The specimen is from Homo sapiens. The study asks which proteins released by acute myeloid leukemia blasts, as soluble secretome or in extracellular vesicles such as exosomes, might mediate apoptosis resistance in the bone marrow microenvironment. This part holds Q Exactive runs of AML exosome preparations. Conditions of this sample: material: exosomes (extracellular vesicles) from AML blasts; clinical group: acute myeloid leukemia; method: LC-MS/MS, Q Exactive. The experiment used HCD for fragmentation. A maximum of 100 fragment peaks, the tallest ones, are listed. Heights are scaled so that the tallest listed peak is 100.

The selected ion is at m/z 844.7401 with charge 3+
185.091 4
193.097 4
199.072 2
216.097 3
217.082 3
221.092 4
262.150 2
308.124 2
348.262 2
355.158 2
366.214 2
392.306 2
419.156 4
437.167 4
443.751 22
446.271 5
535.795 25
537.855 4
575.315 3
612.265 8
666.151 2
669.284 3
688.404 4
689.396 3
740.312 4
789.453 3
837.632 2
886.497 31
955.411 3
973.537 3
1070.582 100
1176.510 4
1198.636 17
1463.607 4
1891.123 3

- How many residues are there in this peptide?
  25 residues in total.

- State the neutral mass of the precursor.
  2531.198 Da, where the mass equals 3 times (m/z − 1.00728).

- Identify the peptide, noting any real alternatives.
  GYSEPEQQEGASAGAPSPTLELASR
Certainty: high, 99%
Runners-up: -

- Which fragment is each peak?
  262.150	y2
446.271	y4
575.315	y5
688.404	y6
789.453	y7
886.497	y8
443.751	y8++
973.537	y9
1070.582	y10
535.795	y10++
1198.636	y12
221.092	b2
308.124	b3
437.167	b4
419.156	b4-H2O
193.097	a2
185.091	int(PS)
199.072	int(SE-H2O)
216.097	int(GAS)
217.082	int(SE)
612.265	int(PEQQE)
669.284	int(PEQQEG)

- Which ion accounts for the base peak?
  The m/z 1070.582 peak is y10, meaning the last 10 residues (PSPTLELASR), charge 1+.

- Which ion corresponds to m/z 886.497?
  The ion y8 accounts for m/z 886.497: the last 8 residues (PTLELASR), charge 1+.